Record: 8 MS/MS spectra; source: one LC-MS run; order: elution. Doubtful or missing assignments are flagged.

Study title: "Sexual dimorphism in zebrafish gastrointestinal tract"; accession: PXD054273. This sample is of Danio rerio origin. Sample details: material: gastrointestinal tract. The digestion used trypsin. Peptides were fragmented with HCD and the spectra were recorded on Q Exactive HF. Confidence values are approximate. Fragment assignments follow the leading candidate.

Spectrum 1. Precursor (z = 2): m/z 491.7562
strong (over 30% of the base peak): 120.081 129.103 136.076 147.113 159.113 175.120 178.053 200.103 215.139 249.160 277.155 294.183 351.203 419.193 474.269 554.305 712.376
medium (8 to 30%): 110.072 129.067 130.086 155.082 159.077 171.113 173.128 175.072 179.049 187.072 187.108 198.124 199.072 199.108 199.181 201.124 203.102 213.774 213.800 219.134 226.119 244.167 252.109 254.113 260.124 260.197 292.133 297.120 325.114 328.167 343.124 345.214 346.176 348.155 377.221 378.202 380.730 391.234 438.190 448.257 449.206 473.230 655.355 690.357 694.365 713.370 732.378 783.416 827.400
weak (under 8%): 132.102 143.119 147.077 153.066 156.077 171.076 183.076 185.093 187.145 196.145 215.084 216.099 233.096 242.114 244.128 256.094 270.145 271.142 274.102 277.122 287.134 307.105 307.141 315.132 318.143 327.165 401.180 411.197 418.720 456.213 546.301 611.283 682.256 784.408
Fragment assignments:
147.077	y1 +Q
244.128	y2 +P
554.305	y5 +PGR
655.355	y6 +T
712.376	y7 +G
783.416	y8 +A
129.067	b2 +GA
200.103	b3 +A
271.142	b4 +A
328.167	b5 +G
418.720	b10 2+
226.119	y2-H2O
694.365	y7-H2O
411.197	b6-H2O
Potential peptides:
* GAAAGTPGRPQ - 85%
* something else - 15%
Precursor mass error: -1.4 ppm; Backbone bonds with an ion: 7 of 10; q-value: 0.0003; Order not shown by the fragments: G1-A2, P7-R9

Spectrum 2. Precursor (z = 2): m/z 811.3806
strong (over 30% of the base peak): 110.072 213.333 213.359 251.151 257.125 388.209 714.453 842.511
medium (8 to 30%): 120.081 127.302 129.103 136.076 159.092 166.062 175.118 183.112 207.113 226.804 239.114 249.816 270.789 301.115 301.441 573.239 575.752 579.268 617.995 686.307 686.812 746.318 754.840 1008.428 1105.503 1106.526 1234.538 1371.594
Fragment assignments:
257.125	y2 +HT
1105.503	y9
1234.538	y10 +E
1371.594	y11 +H
686.307	y11 2+
754.840	y12 2+ +H
251.151	b2 +IH
388.209	b3 +H
239.114	y2-H2O
746.318	y12-NH3 2+
110.072	immonium H
120.081	immonium F
686.812	y11 2+ isotope
Potential peptides:
* IHHELNQFC(+57.02)SVHT - 90%
Precursor mass error: -0.0 ppm; Backbone bonds with an ion: 5 of 12; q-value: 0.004; Order not shown by the fragments: L5-V11, H12-T13

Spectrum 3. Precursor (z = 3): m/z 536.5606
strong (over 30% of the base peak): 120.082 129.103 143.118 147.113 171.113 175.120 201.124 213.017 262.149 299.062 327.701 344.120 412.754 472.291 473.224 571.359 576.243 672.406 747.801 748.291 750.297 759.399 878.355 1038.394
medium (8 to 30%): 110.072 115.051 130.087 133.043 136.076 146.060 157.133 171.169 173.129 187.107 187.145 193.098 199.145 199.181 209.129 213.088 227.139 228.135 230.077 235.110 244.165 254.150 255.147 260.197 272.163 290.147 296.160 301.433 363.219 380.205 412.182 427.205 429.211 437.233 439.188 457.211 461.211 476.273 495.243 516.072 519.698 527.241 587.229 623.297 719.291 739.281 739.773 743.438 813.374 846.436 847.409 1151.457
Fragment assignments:
175.120	y1 +R
290.147	y2 +D
427.205	y3 +H
587.229	y4 +C(+57.02)
750.297	y5 +Y
878.355	y6 +Q
1038.394	y7 +C(+57.02)
519.698	y7 2+
1151.457	y8 +L
576.243	y8 2+
719.291	y11 2+ +GND
747.801	y12 2+ +G
171.113	b2 +IG
228.135	b3 +G
457.211	b5 +ND
739.281	y12-NH3 2+
439.188	b5-H2O
143.118	a2
429.211	a5
344.120	int(GGND)
110.072	immonium H
133.043	immonium C(cam)
136.076	immonium Y
Potential peptides:
* IGGNDLC(+57.02)QYC(+57.02)HDR - 99%
Precursor mass error: -1.0 ppm; Backbone bonds with an ion: 11 of 12; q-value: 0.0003; Order not shown by the fragments: N4-D5

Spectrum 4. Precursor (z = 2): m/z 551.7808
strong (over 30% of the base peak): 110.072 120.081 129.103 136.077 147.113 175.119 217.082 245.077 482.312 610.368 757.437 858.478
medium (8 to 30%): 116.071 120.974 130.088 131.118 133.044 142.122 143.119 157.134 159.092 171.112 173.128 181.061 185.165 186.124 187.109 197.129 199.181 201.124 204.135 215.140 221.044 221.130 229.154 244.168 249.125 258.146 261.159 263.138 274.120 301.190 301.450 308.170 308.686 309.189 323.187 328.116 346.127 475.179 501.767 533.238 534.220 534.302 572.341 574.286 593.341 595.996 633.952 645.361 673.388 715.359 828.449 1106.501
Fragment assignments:
229.154	y2 +PL
482.312	y4 +PR
610.368	y5 +Q
757.437	y6 +F
858.478	y7 +T
245.077	b2 +DE
346.127	b3 +T
593.341	y5-NH3
328.116	b3-H2O
475.179	b4-H2O
217.082	a2
120.081	immonium F
Potential peptides:
* DETFQPRPL - 99%
Precursor mass error: +1.4 ppm; Backbone bonds with an ion: 5 of 8; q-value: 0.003; Order not shown by the fragments: D1-E2, P6-R7, P8-L9

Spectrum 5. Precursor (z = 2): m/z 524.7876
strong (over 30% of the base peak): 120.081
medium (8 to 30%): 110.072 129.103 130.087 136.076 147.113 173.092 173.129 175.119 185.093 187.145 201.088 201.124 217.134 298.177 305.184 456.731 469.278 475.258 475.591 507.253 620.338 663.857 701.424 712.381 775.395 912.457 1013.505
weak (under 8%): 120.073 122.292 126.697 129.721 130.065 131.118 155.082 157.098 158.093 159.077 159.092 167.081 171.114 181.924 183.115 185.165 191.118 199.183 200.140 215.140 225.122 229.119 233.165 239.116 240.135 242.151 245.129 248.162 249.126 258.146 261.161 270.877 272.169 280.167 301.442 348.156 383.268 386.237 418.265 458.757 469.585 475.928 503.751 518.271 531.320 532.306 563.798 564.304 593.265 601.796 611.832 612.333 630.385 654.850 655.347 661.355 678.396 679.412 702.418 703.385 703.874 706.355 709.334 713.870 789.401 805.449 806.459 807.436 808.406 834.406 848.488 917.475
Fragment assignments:
147.113	y1 +K
531.320	y5
630.385	y6 +V
701.424	y7 +A
848.488	y8 +F
201.088	b2 +AE
348.156	b3 +F
518.271	b5 +AV
129.103	y1-H2O
130.087	y1-NH3
200.140	y2-H2O
201.124	y2-NH3
173.092	a2
120.081	immonium F
Potential peptides:
* AEFAVEALAK - 70%
* something else - 30%

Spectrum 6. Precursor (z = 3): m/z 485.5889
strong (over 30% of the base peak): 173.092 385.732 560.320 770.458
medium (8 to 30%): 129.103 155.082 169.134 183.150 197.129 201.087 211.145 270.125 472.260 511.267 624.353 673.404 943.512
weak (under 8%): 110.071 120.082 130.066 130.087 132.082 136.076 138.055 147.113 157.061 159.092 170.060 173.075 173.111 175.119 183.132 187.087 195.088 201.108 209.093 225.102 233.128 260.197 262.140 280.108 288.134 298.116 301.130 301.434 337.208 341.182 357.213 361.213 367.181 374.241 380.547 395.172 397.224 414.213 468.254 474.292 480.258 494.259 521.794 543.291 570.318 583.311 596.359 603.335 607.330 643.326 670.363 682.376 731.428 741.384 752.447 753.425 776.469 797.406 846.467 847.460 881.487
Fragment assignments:
147.113	y1 +K
262.140	y2 +D
361.213	y3 +V
474.292	y4 +L
603.335	y5 +E
731.428	y6 +K
846.467	y7 +D
943.512	y8 +P
472.260	y8 2+
521.794	y9 2+ +V
570.318	y10 2+ +P
380.547	y10 3+
129.103	y1-H2O
130.087	y1-NH3
357.213	y6-H2O 2+
298.116	b2-H2O
395.172	b3-H2O
288.134	a2
159.092	immonium W
Potential peptides:
* EWPVPDKELVDK - 90%
Precursor mass error: -0.3 ppm; Backbone bonds with an ion: 10 of 11; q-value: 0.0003; Order not shown by the fragments: E1-W2

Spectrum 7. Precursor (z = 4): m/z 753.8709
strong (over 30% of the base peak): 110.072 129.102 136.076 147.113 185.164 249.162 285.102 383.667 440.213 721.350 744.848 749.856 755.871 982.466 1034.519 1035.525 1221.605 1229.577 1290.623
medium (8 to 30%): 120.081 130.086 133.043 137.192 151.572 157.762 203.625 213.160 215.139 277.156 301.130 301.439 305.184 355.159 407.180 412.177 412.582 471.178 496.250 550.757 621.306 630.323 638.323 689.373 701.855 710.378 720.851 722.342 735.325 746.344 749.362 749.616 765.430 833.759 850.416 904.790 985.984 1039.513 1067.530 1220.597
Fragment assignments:
147.113	y1 +K
305.184	y3 +TG
630.323	y6 +HST
1290.623	y12
985.984	y18 2+
1067.530	y19 2+ +Y
904.790	y24 3+
301.130	b2 +HY
383.667	b6 2+
440.213	b7 2+ +L
129.102	y1-H2O
130.086	y1-NH3
749.362	prec-H2O 4+
749.616	prec-NH3 4+
496.250	int(LSH(+57.02)T)
110.072	immonium H
136.076	immonium Y
Potential peptides:
* HYDVHNLYGLSH(+57.02)TKPTYDALHSTTGK - 20%
* HYDVHNLYGLSHTK(+57.02)PTYDALHSTTGK - 10%
* something else - 70%
The fragments leave the site open.

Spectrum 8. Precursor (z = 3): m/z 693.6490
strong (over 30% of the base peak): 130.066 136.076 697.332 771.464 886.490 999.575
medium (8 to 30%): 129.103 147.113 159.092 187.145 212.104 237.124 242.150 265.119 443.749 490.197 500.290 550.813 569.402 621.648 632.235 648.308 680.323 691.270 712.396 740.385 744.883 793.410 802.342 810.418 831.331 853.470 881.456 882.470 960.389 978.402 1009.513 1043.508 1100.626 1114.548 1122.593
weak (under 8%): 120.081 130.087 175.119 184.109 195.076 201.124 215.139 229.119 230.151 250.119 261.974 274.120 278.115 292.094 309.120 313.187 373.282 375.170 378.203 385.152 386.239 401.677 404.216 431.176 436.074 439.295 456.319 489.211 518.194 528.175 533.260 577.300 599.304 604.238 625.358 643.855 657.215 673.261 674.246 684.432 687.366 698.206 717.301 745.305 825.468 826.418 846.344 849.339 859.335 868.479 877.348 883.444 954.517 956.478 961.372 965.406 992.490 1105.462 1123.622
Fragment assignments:
147.113	y1 +K
404.216	y3 +QE
533.260	y4 +E
680.323	y5 +F
793.410	y6 +I
956.478	y7 +Y
1043.508	y8 +S
1114.548	y9 +A
518.194	b5
632.235	b6 +N
802.342	b8 +LG
965.406	b9 +Y
129.103	y1-H2O
130.087	y1-NH3
130.066	y2-NH3 2+
385.152	b4-H2O
1105.462	b11-H2O
490.197	a5
604.238	a6
120.081	immonium F
136.076	immonium Y
Potential peptides:
* M(+15.99)VS(-18.01)SDNLGYASYIFEQEK - 35%
* M(+15.99)VSS(-18.01)DNLGYASYIFEQEK - 35%
* M(+15.99)VSSD(-18.01)NLGYASYIFEQEK - 15%
The fragments leave the site open.